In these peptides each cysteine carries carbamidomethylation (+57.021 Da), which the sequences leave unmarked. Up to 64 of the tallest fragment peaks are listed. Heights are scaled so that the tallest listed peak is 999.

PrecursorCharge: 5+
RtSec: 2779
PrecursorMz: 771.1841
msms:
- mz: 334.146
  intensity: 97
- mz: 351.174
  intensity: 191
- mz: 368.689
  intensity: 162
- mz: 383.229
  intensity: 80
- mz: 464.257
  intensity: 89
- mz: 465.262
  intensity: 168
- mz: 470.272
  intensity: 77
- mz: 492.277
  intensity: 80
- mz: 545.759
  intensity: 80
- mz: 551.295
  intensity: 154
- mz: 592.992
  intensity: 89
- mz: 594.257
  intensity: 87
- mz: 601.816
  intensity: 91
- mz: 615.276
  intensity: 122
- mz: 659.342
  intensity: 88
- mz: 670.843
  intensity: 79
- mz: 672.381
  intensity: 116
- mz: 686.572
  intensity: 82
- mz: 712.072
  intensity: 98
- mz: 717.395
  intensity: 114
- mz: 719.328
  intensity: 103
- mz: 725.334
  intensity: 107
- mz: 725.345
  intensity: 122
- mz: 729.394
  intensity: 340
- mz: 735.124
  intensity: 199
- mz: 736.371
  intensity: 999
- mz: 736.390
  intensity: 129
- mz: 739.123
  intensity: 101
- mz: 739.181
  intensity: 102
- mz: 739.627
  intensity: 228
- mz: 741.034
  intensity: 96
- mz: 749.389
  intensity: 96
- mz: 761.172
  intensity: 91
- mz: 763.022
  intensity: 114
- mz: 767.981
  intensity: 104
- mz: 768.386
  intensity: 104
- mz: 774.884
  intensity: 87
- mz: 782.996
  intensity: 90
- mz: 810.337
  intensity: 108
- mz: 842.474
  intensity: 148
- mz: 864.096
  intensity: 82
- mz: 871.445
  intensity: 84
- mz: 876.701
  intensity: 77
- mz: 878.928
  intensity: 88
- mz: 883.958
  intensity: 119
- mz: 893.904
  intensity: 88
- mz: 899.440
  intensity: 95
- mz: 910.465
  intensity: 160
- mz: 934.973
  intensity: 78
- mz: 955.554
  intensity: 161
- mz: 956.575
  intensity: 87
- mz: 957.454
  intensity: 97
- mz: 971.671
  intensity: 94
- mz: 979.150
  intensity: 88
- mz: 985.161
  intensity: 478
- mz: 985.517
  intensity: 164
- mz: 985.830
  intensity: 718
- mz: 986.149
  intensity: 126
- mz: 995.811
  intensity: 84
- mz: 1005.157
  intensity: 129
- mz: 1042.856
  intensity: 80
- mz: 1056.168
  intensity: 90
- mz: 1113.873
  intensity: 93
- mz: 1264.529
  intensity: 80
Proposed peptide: NHVISQGYPEYGHALGHQVGTEGHDGGVLLGPLWEK
ID confidence: fairly high
Modifications: none | Elemental formula: C173H255N49O52 | Error: +0.7 ppm | Intensity explained: 34% | Species: Candidatus Lokiarchaeum
Peaks accounted for: 736.37 [b7] | 985.16 [y28^3] | 729.39 [y6] | 351.17 [b3] | 368.69 [b7^2] | 955.55 [y8] | 551.30 [b5] | 842.47 [y7] | 672.38 [y5] | 334.15 [b3-17] | 899.44 [b8] | 464.26 [b4] | 871.45 [a8]

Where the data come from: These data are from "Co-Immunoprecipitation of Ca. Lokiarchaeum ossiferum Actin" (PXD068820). Taxon: Candidatus Lokiarchaeum ossiferum. Recorded for this sample: material: formaldehyde-crosslinked cell lysate; treatment: IgG beads (control); extract: immunoprecipitation, on-bead digest. Digested with trypsin. Mass spectrometer: timsTOF HT.